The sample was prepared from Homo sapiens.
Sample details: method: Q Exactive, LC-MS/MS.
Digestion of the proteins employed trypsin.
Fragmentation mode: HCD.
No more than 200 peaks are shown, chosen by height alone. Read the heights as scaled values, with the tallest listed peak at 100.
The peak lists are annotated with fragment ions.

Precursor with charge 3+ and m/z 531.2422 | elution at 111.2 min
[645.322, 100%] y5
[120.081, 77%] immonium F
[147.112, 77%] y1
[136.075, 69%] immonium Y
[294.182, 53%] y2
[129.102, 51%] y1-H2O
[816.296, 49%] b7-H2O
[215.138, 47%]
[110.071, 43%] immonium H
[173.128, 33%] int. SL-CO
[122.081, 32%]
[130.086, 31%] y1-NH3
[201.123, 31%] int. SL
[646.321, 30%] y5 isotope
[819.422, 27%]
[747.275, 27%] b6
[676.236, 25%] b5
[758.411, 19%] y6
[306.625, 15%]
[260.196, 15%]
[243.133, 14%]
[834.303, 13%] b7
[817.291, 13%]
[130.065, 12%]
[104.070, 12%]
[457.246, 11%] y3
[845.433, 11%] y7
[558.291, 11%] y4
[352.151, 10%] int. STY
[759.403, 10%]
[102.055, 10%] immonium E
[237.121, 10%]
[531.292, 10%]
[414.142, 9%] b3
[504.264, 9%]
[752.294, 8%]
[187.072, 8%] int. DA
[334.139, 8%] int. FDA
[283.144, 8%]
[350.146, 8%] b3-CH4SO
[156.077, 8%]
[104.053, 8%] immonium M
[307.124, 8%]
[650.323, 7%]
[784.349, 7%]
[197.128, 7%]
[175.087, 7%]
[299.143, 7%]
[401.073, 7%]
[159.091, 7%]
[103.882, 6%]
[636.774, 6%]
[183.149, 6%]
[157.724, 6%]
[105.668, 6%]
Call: M(+15.99)EHFDASLSTYFK, very high, 99%
Modified residues: oxidation on M1
Elemental formula: C72H102N16O23S
Share of listed intensity explained: 71%
Source protein: Very long chain fatty acid elongase 5 (ELOVL5, Q9NYP7)
Position in protein: 1-13
Precursor neutral mass: 1590.705 Da